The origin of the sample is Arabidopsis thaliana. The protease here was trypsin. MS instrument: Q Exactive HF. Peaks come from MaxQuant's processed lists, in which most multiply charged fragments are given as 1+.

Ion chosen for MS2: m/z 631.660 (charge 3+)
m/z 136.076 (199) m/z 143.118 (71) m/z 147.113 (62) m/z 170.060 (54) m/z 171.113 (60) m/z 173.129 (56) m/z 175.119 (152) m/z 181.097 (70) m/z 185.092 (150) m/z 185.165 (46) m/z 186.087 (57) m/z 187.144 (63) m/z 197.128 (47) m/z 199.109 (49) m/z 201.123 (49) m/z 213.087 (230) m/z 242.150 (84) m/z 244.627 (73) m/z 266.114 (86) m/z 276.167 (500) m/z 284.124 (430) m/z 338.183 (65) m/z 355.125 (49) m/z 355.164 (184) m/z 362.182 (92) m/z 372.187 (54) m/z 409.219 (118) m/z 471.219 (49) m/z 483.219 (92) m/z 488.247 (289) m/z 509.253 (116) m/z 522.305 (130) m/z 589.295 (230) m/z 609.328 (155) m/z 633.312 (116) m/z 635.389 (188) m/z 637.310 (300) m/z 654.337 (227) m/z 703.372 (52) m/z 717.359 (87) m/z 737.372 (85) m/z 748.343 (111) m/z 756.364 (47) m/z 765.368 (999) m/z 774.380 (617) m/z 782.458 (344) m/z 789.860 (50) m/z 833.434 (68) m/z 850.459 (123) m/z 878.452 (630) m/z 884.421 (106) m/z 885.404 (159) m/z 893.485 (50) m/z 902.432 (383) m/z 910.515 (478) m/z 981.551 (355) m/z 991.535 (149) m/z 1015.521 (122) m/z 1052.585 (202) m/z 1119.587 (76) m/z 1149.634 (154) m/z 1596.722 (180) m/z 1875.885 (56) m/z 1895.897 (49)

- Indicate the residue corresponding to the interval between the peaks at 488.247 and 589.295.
  It works out to 101.048, which fits threonine (T) (residue mass 101.048).

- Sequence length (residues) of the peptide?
  16 amino acid residues.

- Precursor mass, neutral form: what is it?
  Neutral mass = 3 × (m/z − 1.00728) = 1891.958 Da.

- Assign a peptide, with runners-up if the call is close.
  1. [-17.0265]-QLHFQQILQGQTPDTR, 99%

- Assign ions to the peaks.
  {"internal-TP-CO": 171.11, "y1": 175.12, "internal-TP-H2O": 181.10, "internal-PD-CO": 185.09, "internal-QG": 186.09, "a2": 197.13, "internal-TP": 199.11, "internal-PD": 213.09, "internal-QI": 242.15, "y4++": 244.63, "y2": 276.17, "b3": 362.18, "y4-NH3": 471.22, "y4": 488.25, "b4": 509.25, "y5": 589.30, "b5": 637.31, "b12++": 703.37, "y6": 717.36, "a6": 737.37, "b6-NH3": 748.34, "y7-H2O": 756.36, "b6": 765.37, "y7": 774.38, "a7": 850.46, "b7": 878.45, "y8-H2O": 884.42, "y8-NH3": 885.40, "y8": 902.43, "b8": 991.54, "y9": 1015.52, "b9": 1119.59}